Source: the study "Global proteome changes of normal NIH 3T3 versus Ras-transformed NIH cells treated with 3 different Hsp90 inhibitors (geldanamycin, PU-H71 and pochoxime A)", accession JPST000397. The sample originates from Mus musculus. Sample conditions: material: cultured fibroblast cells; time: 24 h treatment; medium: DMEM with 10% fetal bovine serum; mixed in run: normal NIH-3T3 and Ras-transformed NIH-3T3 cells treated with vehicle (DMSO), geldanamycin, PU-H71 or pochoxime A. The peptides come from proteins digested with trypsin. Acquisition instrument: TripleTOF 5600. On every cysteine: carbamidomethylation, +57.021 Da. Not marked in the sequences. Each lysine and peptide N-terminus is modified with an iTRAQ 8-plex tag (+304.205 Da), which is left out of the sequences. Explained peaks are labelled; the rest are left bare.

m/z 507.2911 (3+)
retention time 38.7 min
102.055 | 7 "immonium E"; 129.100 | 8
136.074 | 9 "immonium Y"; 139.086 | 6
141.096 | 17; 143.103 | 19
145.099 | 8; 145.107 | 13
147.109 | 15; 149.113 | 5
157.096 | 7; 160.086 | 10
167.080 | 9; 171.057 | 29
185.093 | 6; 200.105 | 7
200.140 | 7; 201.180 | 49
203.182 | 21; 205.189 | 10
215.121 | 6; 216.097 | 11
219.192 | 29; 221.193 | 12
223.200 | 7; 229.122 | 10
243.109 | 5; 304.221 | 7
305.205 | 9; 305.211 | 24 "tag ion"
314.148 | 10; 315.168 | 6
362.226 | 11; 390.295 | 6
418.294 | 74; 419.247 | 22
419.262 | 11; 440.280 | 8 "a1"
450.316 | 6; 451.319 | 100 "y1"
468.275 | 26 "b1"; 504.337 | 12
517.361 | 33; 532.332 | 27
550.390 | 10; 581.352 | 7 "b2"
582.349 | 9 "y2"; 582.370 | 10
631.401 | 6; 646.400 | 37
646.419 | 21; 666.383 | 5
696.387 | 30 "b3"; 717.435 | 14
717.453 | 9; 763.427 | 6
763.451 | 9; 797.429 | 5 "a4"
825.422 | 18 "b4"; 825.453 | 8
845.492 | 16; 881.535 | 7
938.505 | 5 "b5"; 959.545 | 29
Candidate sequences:
#1 YLDELMK: 98%
PTMs: only the fixed ones | Formula: C55[13C]14H114N14[15N]2O19S | Monoisotopic mass: 1518.8577 Da | Error: -4.1 ppm | Intensity explained: 25% | Taxon: Mus musculus | Observed mass: 1518.851 Da | Residues the ladder does not order: none